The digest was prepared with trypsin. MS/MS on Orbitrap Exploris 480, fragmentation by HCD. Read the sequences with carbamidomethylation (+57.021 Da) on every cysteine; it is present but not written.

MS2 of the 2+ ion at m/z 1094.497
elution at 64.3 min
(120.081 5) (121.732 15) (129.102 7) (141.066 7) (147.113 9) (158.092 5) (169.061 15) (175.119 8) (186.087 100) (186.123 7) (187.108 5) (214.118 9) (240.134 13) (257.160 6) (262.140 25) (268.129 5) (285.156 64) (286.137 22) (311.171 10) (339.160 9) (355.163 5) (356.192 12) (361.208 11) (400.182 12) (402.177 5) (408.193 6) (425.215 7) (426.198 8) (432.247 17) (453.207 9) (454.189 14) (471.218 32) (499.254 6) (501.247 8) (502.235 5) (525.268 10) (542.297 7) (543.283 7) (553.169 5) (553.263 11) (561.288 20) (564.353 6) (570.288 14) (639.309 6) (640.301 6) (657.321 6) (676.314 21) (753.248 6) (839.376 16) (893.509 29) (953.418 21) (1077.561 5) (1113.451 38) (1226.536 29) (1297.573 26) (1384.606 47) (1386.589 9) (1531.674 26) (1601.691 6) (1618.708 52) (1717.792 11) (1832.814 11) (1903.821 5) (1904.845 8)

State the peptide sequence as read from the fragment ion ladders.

The precursor at m/z 1094.497, charge 2+, has a neutral mass of 2186.979 Da.

In the y series, reading runs from the C-terminus and begins at water plus a proton (19.018):
y1 147.113: +128.095 = K
y2 262.140: +115.027 = D
y3 361.208: +99.068 = V
y4 432.247: +71.039 = A
y5 561.288: +129.041 = E
y6 676.314: +115.026 = D
y7 839.376: +163.062 = Y
y8 953.418: +114.042 = N
y9 1113.451: +160.033 = C(+57.02)
y10 1226.536: +113.085 = L/I
y11 1297.573: +71.037 = A
y12 1384.606: +87.033 = S
y13 1531.674: +147.068 = F
y14 1618.708: +87.034 = S
y16 1832.814: +214.106 = a gap, perhaps D + V
Beyond the last y ion, up to the whole peptide (MH+): 355.17 = unidentified residues

With a proton (1.007) as the starting point, the b ladder from the N-terminus reads:
b2 186.087: +185.080 = a gap, perhaps A + N, or G + Q
b3 285.156: +99.069 = V
b4 356.192: +71.036 = A
b5 471.218: +115.026 = D
b6 570.288: +99.070 = V
b7 657.321: +87.033 = S

Putting the steps together: [gap 185.080]VADVSFSALCNYDEAVDK. This is not a full sequence. Mass does not tell L from I, so L stands for either.

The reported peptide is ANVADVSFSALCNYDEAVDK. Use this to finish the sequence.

The gap of 185.080 is AN, calculated 185.080.
Total: 2186.979 Da calculated, 2186.979 Da from the precursor.

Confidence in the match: 0.99
Explained peaks: 120.081 imm(F), 129.102 y1-H2O, 147.113 y1, 158.092 a2, 169.061 b2-NH3, 186.087 b2, 186.123 internal NV-CO, 187.108 internal VS, 214.118 internal NV, 257.160 a3, 262.140 y2, 268.129 b3-NH3, 285.156 b3, 356.192 b4, 361.208 y3, 400.182 internal NVAD, 432.247 y4, 453.207 b5-H2O, 454.189 b5-NH3, 471.218 b5, 542.297 a6, 543.283 y5-H2O, 553.169 internal CNYD, 553.263 b6-NH3, 561.288 y5, 570.288 b6, 639.309 b7-H2O, 657.321 b7, 676.314 y6, 839.376 y7, 953.418 y8, 1113.451 y9, 1226.536 y10, 1297.573 y11, 1384.606 y12, 1531.674 y13, 1601.691 y14-NH3, 1618.708 y14, 1832.814 y16, 1903.821 y17